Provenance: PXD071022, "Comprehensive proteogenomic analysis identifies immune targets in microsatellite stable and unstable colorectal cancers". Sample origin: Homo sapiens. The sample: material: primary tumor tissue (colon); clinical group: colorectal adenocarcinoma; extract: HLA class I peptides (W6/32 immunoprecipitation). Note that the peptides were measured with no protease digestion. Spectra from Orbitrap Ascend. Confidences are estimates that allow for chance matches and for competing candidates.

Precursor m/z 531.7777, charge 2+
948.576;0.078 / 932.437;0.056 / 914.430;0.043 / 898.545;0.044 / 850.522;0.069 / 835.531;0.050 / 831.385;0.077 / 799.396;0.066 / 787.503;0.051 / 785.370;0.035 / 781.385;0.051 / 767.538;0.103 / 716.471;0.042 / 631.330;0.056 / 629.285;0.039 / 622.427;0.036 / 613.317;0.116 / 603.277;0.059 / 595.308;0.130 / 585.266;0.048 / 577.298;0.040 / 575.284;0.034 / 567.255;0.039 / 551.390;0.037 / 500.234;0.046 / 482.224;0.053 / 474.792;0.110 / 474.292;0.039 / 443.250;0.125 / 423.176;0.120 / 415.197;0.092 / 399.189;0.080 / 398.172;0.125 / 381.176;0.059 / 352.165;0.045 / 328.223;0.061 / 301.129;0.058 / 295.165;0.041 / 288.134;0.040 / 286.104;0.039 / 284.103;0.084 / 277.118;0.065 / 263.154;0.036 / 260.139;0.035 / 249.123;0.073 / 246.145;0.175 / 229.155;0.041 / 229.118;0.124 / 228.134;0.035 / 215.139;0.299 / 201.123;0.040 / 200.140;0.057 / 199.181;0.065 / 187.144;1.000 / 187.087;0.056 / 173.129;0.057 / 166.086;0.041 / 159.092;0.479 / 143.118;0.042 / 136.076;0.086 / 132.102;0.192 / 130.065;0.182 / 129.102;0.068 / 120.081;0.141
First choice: TLLDSTWNL
How sure: almost certain
Modifications: none
Calculated mass: 1061.5393 Da
Error: +1.4 ppm
Intensity explained: 52%
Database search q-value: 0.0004
Measured neutral mass: 1061.541 Da
Interpreted peaks: 132.10 -> y1, 159.09 -> Imm-W, 187.14 -> a2, 215.14 -> b2, 228.13 -> y2-H2O, 229.12 -> y2-NH3, 246.15 -> y2, 260.14 -> internal-TW-CO, 288.13 -> internal-TW, 301.13 -> internal-WN, 328.22 -> b3, 415.20 -> y3-NH3, 443.25 -> b4, 603.28 -> y5-NH3, 613.32 -> b6-H2O, 631.33 -> b6, 799.40 -> b7-H2O, 831.39 -> y7-NH3, 914.43 -> b8-NH3